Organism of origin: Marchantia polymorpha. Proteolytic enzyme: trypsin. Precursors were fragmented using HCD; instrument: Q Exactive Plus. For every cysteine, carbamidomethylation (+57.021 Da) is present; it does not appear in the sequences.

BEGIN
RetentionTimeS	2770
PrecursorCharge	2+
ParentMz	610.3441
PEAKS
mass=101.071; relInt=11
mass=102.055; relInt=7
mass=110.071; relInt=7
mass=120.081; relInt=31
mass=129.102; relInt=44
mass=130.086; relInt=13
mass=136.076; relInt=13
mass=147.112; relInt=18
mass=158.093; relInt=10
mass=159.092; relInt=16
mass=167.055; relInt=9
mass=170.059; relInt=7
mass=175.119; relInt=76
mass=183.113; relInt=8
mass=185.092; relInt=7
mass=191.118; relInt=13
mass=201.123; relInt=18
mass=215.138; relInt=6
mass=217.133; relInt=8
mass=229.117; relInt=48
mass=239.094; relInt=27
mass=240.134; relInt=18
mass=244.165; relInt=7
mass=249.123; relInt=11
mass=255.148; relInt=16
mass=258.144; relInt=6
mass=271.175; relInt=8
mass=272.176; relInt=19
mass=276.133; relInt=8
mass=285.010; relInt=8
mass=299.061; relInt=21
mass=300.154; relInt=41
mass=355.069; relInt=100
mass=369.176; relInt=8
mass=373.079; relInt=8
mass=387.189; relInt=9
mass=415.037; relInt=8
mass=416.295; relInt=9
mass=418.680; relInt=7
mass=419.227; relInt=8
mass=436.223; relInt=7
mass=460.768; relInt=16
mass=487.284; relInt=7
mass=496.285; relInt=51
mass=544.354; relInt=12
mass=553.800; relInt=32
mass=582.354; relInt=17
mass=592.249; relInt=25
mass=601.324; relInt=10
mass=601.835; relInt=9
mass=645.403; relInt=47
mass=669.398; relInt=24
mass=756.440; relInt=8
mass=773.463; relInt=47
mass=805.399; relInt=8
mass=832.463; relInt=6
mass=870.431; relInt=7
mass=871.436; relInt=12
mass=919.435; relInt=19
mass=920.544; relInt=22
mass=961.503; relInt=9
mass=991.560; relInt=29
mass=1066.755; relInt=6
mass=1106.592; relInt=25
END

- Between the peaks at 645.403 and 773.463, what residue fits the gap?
  The interval measures 128.060 and matches glutamine (Q), residue mass 128.059.

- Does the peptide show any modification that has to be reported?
  No, none.

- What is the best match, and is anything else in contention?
  IDAFQTQLKR
Conf.: high

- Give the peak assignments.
  - 175.119: y1
- 416.295: y3
- 544.354: y4
- 645.403: y5
- 773.463: y6
- 460.768: y7++
- 991.560: y8
- 496.285: y8++
- 1106.592: y9
- 553.800: y9++
- 229.117: b2
- 300.154: b3
- 158.093: y1-NH3
- 756.440: y6-NH3
- 487.284: y8-H2O++
- 201.123: a2
- 601.835: precursor-NH3++
- 276.133: FQ internal
- 101.071: immonium Q
- 120.081: immonium F

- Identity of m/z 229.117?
  The ion observed at m/z 229.117 is b2. It represents the first 2 residues (ID), charge 1+.